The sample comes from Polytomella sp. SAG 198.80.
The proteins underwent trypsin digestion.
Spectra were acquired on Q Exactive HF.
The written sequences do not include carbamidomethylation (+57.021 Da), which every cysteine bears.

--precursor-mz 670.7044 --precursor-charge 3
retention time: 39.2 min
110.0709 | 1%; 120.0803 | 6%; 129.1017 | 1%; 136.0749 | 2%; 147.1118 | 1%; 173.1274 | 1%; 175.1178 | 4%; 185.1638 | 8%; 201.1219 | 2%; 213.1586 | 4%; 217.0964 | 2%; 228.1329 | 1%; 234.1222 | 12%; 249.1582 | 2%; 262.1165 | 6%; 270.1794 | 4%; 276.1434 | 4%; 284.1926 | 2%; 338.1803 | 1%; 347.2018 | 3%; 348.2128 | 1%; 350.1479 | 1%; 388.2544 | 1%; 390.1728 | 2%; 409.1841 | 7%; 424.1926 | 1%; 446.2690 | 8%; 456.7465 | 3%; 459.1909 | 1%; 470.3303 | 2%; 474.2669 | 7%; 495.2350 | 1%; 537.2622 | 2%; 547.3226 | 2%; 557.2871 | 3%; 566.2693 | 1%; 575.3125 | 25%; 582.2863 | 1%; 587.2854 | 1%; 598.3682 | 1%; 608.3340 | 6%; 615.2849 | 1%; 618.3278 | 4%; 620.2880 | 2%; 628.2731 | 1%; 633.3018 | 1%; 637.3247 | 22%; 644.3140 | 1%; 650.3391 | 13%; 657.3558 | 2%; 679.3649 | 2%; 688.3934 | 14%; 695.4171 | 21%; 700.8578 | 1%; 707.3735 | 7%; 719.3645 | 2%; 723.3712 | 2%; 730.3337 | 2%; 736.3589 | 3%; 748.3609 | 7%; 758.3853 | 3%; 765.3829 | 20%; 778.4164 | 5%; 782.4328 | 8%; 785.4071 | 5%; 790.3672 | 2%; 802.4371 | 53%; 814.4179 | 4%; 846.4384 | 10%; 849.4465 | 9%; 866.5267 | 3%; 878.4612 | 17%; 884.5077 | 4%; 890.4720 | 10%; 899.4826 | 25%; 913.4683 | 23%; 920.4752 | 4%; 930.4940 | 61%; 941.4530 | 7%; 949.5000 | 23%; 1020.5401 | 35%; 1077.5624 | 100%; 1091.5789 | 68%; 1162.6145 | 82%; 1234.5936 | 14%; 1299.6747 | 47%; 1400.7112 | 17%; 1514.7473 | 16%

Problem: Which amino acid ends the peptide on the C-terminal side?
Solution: Arginine (R).

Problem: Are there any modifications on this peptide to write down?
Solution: None to report.

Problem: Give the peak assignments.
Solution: y11 = 1162.61; y10 = 1091.58; y12 = 1299.67; y9 = 1020.54; y17^2+ = 899.48; y8 = 949.50; y5 = 637.32; y6 = 765.38; y13 = 1400.71; y7 = 878.46; y14 = 1514.75; y12^2+ = 650.34; y17-18^2+ = 890.47; a2 = 185.16; y4 = 474.27; y6-17 = 748.36; y15^2+ = 814.42; b3 = 270.18; y1 = 175.12; b2 = 213.16; imm. Y = 136.07; int. LGL = 284.19; int. NTHA = 424.19; y13^2+ = 700.86; imm. H = 110.07; int. IN = 228.13

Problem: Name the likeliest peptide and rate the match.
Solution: VLGLINTHAAAALQYGIER (99%)
Probable second peptide in the scan: NFFQNIEVATR [z=2] - b2 = 262.12; y3 = 347.20; b3 = 409.18; y4 = 446.27; y5 = 575.31; y6 = 688.39; y7 = 802.44; y8 = 930.49; y9 = 1077.56